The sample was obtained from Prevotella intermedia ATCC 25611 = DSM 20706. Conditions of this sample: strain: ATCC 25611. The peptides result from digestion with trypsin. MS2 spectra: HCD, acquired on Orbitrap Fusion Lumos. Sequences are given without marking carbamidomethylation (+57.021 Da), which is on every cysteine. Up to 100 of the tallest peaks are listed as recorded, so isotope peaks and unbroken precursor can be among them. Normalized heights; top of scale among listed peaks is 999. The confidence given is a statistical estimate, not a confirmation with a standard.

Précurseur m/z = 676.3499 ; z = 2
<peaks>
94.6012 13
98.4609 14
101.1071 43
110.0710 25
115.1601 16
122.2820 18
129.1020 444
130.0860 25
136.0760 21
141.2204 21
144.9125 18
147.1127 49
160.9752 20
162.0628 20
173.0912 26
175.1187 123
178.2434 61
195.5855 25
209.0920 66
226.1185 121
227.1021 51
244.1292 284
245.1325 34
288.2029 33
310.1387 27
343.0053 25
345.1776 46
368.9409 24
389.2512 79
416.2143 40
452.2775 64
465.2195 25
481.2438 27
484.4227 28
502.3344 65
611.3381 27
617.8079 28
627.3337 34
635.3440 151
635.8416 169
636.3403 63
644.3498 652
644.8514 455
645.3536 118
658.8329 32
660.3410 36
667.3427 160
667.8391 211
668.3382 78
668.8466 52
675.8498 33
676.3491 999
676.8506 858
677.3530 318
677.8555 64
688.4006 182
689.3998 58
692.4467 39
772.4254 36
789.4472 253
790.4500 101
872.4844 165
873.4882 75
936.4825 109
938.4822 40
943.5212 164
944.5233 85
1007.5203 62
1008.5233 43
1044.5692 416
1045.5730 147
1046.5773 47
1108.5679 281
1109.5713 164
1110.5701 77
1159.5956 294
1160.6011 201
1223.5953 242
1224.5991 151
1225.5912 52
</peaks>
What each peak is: y1 (175.12) | y2 (288.20) | y3 (389.25) | y4 (502.33) | y6 (688.40) | y7 (789.45) | y8 (936.48) | y9 (1007.52) | y10 (1108.57) | y11 (1223.60) | b2 (244.13) | b3 (345.18) | b4 (416.21) | y7-NH3 (772.43) | y8-CH4SO (872.48) | y9-CH4SO (943.52) | y10-CH4SO (1044.57) | y11-CH4SO (1159.60) | b2-H2O (226.12) | b2-NH3 (227.10) | a1 (101.11) | prec-CH4SO^2 (644.35) | prec-H2O^2 (667.34) | prec-NH3^2 (667.84) | prec^2 (676.35) | internal TA (173.09) | b2 13C (245.13) | prec-CH4SO^2 13C (644.85) | prec-CH4SO^2 13C2 (645.35) | prec-NH3^2 13C (668.34) | prec^2 13C (676.85) | prec^2 13C2 (677.35) | prec^2 13C3 (677.86) | y6 13C (689.40) | y7 13C (790.45) | y8-CH4SO 13C (873.49) | y9-CH4SO 13C (944.52) | y9 13C (1008.52) | y10-CH4SO 13C (1045.57) | y10-CH4SO 13C2 (1046.58) | y10 13C (1109.57) | y10 13C2 (1110.57) | y11-CH4SO 13C (1160.60) | y11 13C (1224.60)
Rank 1: KN[Deamidated]TAM[Oxidation]TGEITLR
Probability correct: 99%
Other candidates: nothing close
Modifications: deamidation on N2 and oxidation on M5 | Formula: C55H98N16O21S | Theoretical neutral mass: 1350.6813 Da | Precursor mass error: +2.9 ppm | Bond coverage: 10 of 11 | Protein match: Lon protease (lon, A0A2M8TTH5) | Position in protein: 727-738 | Neutral mass: 1350.685 Da | Residues the ladder does not order: G7-E8